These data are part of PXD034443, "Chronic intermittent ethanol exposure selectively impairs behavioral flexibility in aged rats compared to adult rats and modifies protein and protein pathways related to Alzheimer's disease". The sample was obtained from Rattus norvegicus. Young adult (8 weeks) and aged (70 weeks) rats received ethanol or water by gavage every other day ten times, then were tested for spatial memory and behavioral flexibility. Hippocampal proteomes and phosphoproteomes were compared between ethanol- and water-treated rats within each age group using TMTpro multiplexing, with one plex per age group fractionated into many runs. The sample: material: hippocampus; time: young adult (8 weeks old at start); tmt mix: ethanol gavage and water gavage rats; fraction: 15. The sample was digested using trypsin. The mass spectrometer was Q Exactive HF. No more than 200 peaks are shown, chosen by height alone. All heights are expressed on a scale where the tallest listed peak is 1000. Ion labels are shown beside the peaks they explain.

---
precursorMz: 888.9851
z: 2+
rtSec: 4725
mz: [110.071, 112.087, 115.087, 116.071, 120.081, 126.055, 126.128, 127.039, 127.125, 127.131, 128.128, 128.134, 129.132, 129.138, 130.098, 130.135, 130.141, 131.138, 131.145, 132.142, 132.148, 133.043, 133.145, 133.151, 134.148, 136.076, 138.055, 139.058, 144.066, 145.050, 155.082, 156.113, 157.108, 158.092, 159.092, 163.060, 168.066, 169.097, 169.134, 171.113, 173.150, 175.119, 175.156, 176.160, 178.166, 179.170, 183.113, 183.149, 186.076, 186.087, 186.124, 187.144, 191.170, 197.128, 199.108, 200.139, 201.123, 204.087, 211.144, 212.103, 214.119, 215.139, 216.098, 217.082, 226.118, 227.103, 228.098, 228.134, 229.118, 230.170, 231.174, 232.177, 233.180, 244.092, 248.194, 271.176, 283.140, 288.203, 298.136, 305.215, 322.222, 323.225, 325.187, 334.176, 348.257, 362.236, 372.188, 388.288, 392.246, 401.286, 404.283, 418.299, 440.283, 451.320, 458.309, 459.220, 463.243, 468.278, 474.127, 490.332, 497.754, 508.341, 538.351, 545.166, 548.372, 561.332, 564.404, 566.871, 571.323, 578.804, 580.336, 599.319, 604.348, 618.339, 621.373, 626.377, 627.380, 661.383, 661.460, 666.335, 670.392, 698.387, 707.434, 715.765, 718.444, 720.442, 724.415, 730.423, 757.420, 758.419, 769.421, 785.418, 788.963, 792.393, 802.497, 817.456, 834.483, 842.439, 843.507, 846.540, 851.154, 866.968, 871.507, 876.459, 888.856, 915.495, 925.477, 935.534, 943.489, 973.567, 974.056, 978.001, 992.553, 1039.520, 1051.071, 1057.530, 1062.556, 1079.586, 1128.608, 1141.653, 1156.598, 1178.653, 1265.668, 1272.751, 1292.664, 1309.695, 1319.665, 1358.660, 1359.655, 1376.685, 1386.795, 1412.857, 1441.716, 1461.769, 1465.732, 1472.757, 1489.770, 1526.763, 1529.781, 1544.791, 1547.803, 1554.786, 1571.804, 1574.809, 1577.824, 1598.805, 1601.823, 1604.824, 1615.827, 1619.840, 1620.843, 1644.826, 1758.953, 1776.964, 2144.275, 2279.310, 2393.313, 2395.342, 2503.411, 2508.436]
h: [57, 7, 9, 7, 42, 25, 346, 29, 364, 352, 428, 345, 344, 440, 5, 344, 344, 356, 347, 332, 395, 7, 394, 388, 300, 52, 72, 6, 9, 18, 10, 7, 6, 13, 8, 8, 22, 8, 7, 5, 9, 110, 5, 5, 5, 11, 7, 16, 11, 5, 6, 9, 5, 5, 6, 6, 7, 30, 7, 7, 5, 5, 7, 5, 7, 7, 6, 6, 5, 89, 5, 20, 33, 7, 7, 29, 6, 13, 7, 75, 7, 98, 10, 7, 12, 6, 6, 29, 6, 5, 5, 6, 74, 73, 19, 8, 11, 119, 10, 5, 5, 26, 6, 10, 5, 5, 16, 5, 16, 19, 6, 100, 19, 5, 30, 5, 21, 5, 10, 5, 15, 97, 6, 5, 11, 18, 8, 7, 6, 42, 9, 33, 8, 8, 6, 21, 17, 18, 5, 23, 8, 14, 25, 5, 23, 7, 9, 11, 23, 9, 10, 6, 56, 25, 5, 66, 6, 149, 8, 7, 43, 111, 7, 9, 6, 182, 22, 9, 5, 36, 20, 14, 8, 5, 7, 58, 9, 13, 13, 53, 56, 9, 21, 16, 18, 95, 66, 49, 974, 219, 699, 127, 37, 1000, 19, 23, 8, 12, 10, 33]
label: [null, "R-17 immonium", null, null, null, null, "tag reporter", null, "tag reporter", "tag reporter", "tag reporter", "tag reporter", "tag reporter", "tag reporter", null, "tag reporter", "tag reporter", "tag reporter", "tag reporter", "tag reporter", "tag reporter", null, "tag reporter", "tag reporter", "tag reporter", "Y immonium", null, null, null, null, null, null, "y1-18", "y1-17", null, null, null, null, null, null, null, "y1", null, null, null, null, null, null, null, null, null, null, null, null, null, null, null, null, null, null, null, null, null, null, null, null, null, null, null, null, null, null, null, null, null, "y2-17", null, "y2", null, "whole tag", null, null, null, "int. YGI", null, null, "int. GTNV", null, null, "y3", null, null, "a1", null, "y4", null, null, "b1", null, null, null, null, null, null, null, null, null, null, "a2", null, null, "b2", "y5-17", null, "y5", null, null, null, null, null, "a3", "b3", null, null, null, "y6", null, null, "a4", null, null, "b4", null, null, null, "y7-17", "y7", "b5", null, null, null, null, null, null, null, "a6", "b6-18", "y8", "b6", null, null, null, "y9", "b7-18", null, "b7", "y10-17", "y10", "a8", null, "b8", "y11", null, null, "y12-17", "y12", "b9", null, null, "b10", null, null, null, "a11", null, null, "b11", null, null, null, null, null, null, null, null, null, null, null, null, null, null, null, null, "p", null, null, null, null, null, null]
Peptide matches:
1. (+304.21)-YMVSGTNVYGILR, very strong
Modifications: a TMTpro tag on the N-terminus
Precursor error: -0.5 ppm
Explained intensity: 67%
Bond coverage: 12 of 12
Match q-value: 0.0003
Source protein: Glycosylphosphatidylinositol anchor attachment 1 (Gpaa1, F7EVW7)
Protein positions: 122-134
Observed mass: 1775.956 Da